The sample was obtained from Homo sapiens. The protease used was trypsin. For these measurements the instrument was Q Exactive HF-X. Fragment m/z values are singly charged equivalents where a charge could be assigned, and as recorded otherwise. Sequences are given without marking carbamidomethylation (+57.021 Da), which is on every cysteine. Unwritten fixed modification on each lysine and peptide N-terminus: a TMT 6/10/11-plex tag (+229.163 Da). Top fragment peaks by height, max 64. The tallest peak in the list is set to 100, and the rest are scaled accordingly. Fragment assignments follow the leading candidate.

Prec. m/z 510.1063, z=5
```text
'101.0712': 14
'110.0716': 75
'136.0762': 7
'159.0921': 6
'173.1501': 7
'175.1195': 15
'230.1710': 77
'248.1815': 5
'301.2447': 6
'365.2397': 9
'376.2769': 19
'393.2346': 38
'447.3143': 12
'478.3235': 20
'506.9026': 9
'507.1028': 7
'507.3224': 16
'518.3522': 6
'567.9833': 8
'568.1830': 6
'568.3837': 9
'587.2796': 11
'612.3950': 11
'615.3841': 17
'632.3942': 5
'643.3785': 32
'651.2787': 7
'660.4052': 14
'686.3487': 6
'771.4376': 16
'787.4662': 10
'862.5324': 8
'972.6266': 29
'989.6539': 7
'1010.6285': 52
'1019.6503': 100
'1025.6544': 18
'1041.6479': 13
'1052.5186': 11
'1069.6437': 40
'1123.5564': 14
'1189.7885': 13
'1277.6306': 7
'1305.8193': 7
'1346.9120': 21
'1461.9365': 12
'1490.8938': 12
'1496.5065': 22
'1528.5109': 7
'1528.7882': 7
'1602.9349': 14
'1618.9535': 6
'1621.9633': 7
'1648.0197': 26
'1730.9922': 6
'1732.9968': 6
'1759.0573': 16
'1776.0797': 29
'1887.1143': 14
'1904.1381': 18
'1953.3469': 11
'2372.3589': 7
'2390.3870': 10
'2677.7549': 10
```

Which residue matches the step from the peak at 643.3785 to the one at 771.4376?
The gap equals 128.0591 and corresponds to glutamine (Q), which has a residue mass of 128.0586.

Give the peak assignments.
[(376.2769, "y1 +K"), (447.3143, "y2 +A"), (518.3522, "y3 +A"), (632.3942, "y4 +N"), (989.6539, "y5 +K"), (1346.9120, "y6 +K"), (1461.9365, "y7 +D"), (1648.0197, "y8 +W"), (1776.0797, "y9 +Q"), (1904.1381, "y10 +Q"), (393.2346, "b1 +Y"), (643.3785, "b3 +LH"), (771.4376, "b4 +Q"), (972.6266, "y5-NH3"), (1759.0573, "y9-NH3"), (1887.1143, "y10-NH3"), (365.2397, "a1"), (478.3235, "a2"), (615.3841, "a3"), (101.0712, "immonium Q"), (110.0716, "immonium H"), (136.0762, "immonium Y"), (159.0921, "immonium W"), (230.1710, "cleaved tag")]

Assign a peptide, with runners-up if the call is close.
YLHQQWDKKNAAK [0.99]

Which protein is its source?
DET1- and DDB1-associated protein 1 (DDA1, Q9BW61), residues 58 to 70.

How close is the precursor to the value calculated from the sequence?
Calculated m/z 510.1061 implies an error of +0.4 ppm.

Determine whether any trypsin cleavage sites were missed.
n = 2; after K8 and K9.

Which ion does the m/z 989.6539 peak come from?
Identity of m/z 989.6539: y5 - the last 5 residues (KNAAK), charge 1+.